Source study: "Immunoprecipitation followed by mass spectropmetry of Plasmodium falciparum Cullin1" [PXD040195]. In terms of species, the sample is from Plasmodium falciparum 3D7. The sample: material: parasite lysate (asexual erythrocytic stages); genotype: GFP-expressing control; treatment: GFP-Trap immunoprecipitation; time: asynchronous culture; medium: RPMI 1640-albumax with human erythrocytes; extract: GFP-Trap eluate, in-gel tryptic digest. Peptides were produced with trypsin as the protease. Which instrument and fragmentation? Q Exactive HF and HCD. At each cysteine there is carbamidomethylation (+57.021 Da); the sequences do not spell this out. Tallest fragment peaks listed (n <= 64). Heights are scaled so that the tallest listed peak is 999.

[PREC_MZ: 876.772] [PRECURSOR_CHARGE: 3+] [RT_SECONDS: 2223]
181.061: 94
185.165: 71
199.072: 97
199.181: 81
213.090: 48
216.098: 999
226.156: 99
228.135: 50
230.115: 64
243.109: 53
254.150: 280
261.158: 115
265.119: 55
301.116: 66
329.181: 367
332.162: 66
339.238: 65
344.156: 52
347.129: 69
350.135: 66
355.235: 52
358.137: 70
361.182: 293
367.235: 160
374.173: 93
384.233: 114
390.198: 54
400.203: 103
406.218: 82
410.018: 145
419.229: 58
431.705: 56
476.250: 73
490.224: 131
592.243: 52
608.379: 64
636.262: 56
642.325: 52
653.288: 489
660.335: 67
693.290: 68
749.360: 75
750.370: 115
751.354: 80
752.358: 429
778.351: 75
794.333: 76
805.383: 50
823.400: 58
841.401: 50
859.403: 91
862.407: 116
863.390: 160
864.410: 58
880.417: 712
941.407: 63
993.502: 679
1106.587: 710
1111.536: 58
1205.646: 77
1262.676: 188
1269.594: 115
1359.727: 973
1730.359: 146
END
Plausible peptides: {"SQIFTTYADNQPGVLIQVYEGER": 0.99}
Mods: none
Molecular formula: C117H178N30O39
Calculated monoisotopic mass: 2627.2867 Da
Intensity explained: 76%
Bond coverage: 14 of 22
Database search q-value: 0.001
Stretches of unproven order: S1-Q2, T5-Y7, A8-Q11, G21-R23
Identified fragments: 216.098 = b2 | 1359.727 = y12 | 880.417 = y7 | 1106.587 = y9 | 993.502 = y8 | 653.288 = y5 | 752.358 = y6 | 329.181 = b3 | 361.182 = y3 | 254.150 = internal PGV | 1262.676 = y11 | 863.390 = y7-NH3 | 367.235 = internal PGVL | 490.224 = y4 | 862.407 = y7-H2O | 261.158 = internal IF | 199.072 = b2-NH3 | 1205.646 = y10 | 476.250 = b4 | 358.137 = internal DNQ | 660.335 = b6-H2O | 301.116 = internal ADN | 350.135 = internal YAD | 608.379 = internal PGVLIQ | 823.400 = b7-H2O | 636.262 = y5-NH3 | 431.705 = y7-H2O^2 | 265.119 = internal TY | 243.109 = internal NQ | 344.156 = y3-NH3 | 355.235 = internal LIQ | 228.135 = internal QV | 841.401 = b7